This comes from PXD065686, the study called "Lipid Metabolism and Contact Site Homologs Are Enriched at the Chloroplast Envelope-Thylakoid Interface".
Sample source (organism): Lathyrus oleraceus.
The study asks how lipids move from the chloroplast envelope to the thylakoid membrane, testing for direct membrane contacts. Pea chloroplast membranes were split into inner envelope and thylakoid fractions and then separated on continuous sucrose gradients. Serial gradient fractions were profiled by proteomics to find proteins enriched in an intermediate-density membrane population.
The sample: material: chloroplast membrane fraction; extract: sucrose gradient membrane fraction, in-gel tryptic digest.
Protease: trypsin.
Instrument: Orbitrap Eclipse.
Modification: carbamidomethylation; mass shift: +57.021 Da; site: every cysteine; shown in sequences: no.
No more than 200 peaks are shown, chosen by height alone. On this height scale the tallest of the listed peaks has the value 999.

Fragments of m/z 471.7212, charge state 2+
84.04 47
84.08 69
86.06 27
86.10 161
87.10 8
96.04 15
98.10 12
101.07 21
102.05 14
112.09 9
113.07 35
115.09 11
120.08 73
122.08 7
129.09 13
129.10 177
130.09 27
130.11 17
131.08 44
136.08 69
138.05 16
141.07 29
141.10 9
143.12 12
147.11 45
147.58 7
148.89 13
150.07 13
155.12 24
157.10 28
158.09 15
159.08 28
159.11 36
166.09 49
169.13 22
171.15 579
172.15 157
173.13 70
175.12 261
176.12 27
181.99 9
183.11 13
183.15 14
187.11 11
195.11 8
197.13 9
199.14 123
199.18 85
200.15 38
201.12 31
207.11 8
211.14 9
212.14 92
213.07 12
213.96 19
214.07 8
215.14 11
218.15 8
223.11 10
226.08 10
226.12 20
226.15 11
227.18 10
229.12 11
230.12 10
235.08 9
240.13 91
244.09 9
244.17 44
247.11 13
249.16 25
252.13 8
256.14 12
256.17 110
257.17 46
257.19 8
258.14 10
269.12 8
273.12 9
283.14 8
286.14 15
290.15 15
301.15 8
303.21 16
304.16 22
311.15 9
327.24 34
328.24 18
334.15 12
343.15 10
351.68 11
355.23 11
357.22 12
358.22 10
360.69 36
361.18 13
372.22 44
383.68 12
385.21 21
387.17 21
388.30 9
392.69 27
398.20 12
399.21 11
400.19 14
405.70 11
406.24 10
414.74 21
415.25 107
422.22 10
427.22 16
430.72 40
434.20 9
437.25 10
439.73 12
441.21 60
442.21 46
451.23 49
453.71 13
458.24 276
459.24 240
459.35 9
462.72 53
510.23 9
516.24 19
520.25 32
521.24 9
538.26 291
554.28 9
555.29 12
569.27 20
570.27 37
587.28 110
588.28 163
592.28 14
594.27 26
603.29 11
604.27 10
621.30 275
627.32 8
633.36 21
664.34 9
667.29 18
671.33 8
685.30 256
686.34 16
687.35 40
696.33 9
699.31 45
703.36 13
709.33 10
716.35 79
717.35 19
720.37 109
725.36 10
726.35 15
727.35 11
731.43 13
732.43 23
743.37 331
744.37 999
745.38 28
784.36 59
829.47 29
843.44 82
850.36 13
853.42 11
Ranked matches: {"GTVM[+15.9949]SFER": "99%"}
Molecular formula: C39H63N11O14S
Precursor mass error: +0.2 ppm
Matched intensity: 24%
Source protein: DEAD-box ATP-dependent RNA helicase 3 (KIW84_064259, A0A9D4WDV2)
Location: 450-457
Organism: Pisum sativum
Measured neutral mass: 941.428 Da
Order not shown by the fragments: G1-T2
Marked peaks:
ion	m/z
imm. E-H2O	84.04
imm. E	102.05
imm. R-NH3	112.09
imm. F	120.08
a2	131.08
b2-H2O	141.07
y1-NH3	158.09
b2	159.08
y1	175.12
y1+i	176.12
b3-H2O	240.13
b3	258.14
y2	304.16
y5-CH4SO(2+)	311.15
y5-H2O(2+)	334.15
y5(2+)	343.15
y6-CH4SO(2+)	360.69
y6-H2O(2+)	383.68
b4-H2O	387.17
y6(2+)	392.69
y3-NH3	434.20
y3	451.23
parent-H2O(2+)	462.72
y4-H2O	520.25
y4-NH3	521.24
y4	538.26
y5-CH4SO	621.30
y5-H2O	667.29
y5	685.30
y6-CH4SO	720.37
y6	784.36
Further peaks fit a co-eluting peptide: VVGVEPADR (2+, m/z 471.26): b2 199.14, b3 256.17, y2 290.15, b4 355.23, y3 361.18, y4 458.24, y5 587.28, y7 743.37